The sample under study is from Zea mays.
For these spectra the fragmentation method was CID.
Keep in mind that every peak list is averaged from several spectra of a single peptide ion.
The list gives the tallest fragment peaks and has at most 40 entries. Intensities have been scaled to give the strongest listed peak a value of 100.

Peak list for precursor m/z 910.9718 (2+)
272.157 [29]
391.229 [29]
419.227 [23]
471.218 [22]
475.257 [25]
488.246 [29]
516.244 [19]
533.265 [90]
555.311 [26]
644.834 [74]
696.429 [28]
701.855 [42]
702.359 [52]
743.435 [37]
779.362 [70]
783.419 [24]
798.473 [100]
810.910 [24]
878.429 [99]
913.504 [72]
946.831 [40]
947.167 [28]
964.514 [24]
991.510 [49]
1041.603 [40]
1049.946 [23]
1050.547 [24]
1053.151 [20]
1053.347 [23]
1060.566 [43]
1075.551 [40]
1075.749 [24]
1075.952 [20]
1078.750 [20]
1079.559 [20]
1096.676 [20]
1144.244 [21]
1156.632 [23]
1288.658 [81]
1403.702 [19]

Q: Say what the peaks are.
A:
mz,ion
475.257,y4
798.473,y7 +PLL
913.504,y8 +D
1060.566,y9 +F
1288.658,y11 +PM
644.834,y11^2
701.855,y12^2 +N
810.910,y14^2 +AF
272.157,b3 +TVA
419.227,b4 +F
533.265,b5 +N
516.244,b5-NH3
391.229,a4
702.359,y12^2+i

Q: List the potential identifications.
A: {"TVAFNPMFDPLLQATR": "99%"}

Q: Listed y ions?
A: y4, y7, y8, y9, y11, y12 and y14.

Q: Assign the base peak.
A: That's y7 at m/z 798.473, in other words the last 7 residues (PLLQATR), charge 1+.